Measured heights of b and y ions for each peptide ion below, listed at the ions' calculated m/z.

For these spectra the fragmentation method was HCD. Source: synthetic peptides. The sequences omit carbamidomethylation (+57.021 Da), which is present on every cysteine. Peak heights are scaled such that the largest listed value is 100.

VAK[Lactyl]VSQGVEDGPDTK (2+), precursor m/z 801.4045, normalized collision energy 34
147.113	5	y1+
171.113	8	b2+
248.160	14	y2+
371.229	100	b3+
460.240	8	y4+
470.297	5	b4+
517.262	44	y5+
632.289	16	y6+
761.331	15	y7+
860.400	6	y8+
917.421	27	y9+
1045.480	6	y10+
1132.512	61	y11+
1231.580	32	y12+
1431.696	4	y13+

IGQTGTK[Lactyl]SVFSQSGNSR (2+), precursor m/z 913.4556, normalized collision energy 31
171.113	8	b2+
175.119	10	y1+
262.151	8	y2+
299.171	18	b3+
376.194	3	y3+
400.219	13	b4+
433.215	14	y4+
441.707	1	y8++
457.241	3	b5+
520.247	33	y5+
558.288	4	b6+
634.815	1	y11++
648.306	14	y6+
697.352	1	b13++
713.850	1	y13++
735.338	55	y7+
758.404	5	b7+
764.374	3	y14++
826.400	3	b16++
845.436	3	b8+
856.914	4	y16++
882.406	100	y8+
944.505	4	b9+
981.475	32	y9+
1068.507	83	y10+
1268.623	31	y11+
1369.671	18	y12+
1426.692	36	y13+
1527.740	20	y14+

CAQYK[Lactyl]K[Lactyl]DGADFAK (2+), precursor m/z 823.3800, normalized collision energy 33
147.113	29	y1+
218.150	31	y2+
365.218	34	y3+
480.245	29	y4+
551.282	8	y5+
562.285	15	y9++
608.304	81	y6+
723.331	86	y7+
923.447	100	y8+
1123.563	81	y9+
1286.626	73	y10+
1414.685	16	y11+

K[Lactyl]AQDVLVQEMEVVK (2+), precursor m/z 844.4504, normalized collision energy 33
147.113	34	y1+
246.181	39	y2+
272.160	73	b2+
345.250	20	y3+
400.219	59	b3+
413.737	1	b7++
474.292	21	y4+
515.246	65	b4+
542.288	3	b9++
587.331	4	y10++
605.333	27	y5+
614.314	20	b5+
727.398	15	b6+
734.375	28	y6+
826.467	6	b7+
862.434	65	y7+
961.502	82	y8+
1074.586	100	y9+
1083.568	4	b9+
1173.655	37	y10+
1288.682	47	y11+
1343.651	3	b11+
1416.740	34	y12+
1487.777	20	y13+

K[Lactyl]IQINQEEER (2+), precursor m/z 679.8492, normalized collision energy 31
175.119	24	y1+
304.162	13	y2+
314.207	41	b2+
433.204	11	y3+
442.266	24	b3+
523.249	4	y8++
528.272	4	b8++
555.350	2	b4+
562.247	9	y4+
690.305	10	y5+
797.452	1	b6+
804.348	38	y6+
917.432	37	y7+
1045.491	100	y8+
1158.575	17	y9+

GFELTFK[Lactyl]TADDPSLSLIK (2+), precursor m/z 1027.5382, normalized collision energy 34
147.113	14	y1+
205.097	55	b2+
260.197	15	y2+
334.140	42	b3+
373.281	8	y3+
447.224	5	b4+
460.313	23	y4+
548.271	10	b5+
573.397	5	y5+
660.429	4	y6+
695.340	3	b6+
757.482	100	y7+
872.509	16	y8+
895.456	2	b7+
987.536	13	y9+
996.504	3	b8+
1058.573	24	y10+
1159.620	55	y11+
1359.737	23	y12+
1506.805	15	y13+
1607.853	10	y14+

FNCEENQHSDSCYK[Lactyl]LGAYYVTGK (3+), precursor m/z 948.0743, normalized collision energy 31
147.113	22	y1+
204.134	15	y2+
262.119	34	b2+
305.182	52	y3+
404.250	19	y4+
567.314	22	y5+
667.853	3	y11++
730.377	26	y6+
801.414	5	y7+
858.436	100	y8+
971.520	44	y9+
1059.395	1	b8+
1081.994	4	y18++
1138.455	1	b18++
1171.636	17	y10+
1334.699	6	y11+
1348.074	7	y22++

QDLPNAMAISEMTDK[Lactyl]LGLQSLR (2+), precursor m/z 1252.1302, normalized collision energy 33
175.119	67	y1+
288.203	14	y2+
375.235	34	y3+
503.294	23	y4+
616.378	13	y5+
673.399	100	y6+
786.483	29	y7+
986.599	44	y8+
1101.626	22	y9+
1202.674	13	y10+

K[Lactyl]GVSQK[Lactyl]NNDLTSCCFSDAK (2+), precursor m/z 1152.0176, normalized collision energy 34
147.113	38	y1+
218.150	59	y2+
258.145	65	b2+
357.213	100	b3+
420.209	29	y4+
567.277	28	y5+
572.304	23	b5+
772.420	23	b6+